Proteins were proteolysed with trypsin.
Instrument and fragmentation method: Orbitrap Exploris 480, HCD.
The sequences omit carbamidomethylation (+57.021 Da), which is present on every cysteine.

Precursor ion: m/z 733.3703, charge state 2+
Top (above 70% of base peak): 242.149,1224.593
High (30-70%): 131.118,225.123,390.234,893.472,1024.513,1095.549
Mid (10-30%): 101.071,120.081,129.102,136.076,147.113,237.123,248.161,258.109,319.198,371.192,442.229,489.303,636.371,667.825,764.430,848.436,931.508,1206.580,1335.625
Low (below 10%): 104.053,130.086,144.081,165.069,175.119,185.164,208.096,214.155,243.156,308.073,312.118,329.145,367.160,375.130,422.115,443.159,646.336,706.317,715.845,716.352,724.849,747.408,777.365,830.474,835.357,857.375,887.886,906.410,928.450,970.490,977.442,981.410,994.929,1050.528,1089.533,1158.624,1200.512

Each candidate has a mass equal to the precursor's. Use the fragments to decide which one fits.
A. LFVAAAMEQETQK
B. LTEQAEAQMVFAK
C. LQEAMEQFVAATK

C
For the b and y ions, the match counts are 1 for A, 1 for B and 15 for C.

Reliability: very high
Explained peaks:
- 101.071: Imm-Q
- 104.053: Imm-M
- 120.081: Imm-F
- 129.102: y(1)-H2O
- 130.086: y(1)-NH3
- 147.113: y(1)
- 214.155: a(2)
- 225.123: b(2)-NH3
- 242.149: b(2)
- 248.161: y(2)
- 258.109: internal QE
- 319.198: y(3)
- 329.145: internal QEA
- 371.192: b(3)
- 390.234: y(4)
- 442.229: b(4)
- 489.303: y(5)
- 636.371: y(6)
- 667.825: y(12)-H2O(2+)
- 747.408: y(7)-NH3
- 764.430: y(7)
- 893.472: y(8)
- 977.442: b(8)
- 1024.513: y(9)
- 1095.549: y(10)
- 1206.580: y(11)-H2O
- 1224.593: y(11)
- 1335.625: y(12)-NH3